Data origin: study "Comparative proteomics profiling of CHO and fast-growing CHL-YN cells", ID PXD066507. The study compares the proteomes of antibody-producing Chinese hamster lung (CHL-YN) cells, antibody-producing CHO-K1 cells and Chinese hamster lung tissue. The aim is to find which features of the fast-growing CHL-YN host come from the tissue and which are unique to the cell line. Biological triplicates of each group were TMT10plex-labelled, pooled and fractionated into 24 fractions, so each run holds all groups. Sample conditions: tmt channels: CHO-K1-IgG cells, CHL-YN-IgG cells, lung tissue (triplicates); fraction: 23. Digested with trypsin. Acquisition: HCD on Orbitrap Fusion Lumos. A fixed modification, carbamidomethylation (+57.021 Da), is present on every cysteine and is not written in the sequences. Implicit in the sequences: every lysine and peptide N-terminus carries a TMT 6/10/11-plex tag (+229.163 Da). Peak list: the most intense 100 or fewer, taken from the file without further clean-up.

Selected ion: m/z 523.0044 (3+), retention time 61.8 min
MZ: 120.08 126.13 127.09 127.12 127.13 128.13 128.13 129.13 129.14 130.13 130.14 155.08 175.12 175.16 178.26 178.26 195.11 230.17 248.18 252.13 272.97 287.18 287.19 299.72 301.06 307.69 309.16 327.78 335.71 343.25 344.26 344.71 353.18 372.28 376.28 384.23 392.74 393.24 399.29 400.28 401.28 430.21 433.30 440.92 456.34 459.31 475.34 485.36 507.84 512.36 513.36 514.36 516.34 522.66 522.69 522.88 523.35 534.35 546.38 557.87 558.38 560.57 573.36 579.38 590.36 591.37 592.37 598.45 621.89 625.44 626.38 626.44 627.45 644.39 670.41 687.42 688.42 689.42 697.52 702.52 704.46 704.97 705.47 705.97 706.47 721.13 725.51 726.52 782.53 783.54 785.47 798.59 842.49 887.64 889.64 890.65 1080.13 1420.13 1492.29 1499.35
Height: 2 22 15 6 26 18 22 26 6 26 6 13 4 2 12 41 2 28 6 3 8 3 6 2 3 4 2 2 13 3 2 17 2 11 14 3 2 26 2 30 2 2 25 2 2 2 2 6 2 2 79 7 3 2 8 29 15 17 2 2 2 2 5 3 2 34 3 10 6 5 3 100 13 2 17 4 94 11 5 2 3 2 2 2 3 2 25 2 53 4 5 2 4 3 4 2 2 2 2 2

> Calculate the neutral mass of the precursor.
Computed: 1565.991 Da. Method: (m/z − 1.00728) × 3.

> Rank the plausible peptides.
- GILLVGPPGTGK (0.99)

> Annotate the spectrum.
reporter ion = 126.13, internal GP-CO = 127.09, reporter ion = 127.12, reporter ion = 127.13, reporter ion = 128.13, reporter ion = 128.13, reporter ion = 129.13, reporter ion = 129.14, reporter ion = 130.13, reporter ion = 130.14, internal GP = 155.08, internal PP = 195.11, cleaved tag = 230.17, internal GPP = 252.13, y4-H2O²⁺ = 287.18, b1 = 287.19, internal GPPG = 309.16, y5-H2O²⁺ = 335.71, y5²⁺ = 344.71, internal PPGT = 353.18, a2 = 372.28, y1 = 376.28, y6-H2O²⁺ = 384.23, y6²⁺ = 393.24, b2 = 400.28, b2 isotope = 401.28, y2 = 433.30, a3 = 485.36, b3 = 513.36, b3 isotope = 514.36, y3-H2O = 516.34, y3 = 534.35, y4-H2O = 573.36, y4 = 591.37, y4 isotope = 592.37, a4 = 598.45, b4 = 626.44, b4 isotope = 627.45, y5-H2O = 670.41, y5 = 688.42, y5 isotope = 689.42, a5 = 697.52, b5 = 725.51, b5 isotope = 726.52, b6 = 782.53, b6 isotope = 783.54, y6 = 785.47, y7 = 842.49

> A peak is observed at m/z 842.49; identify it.
m/z 842.49 is labelled y7, which refers to the last 7 residues (GPPGTGK), charge 1+.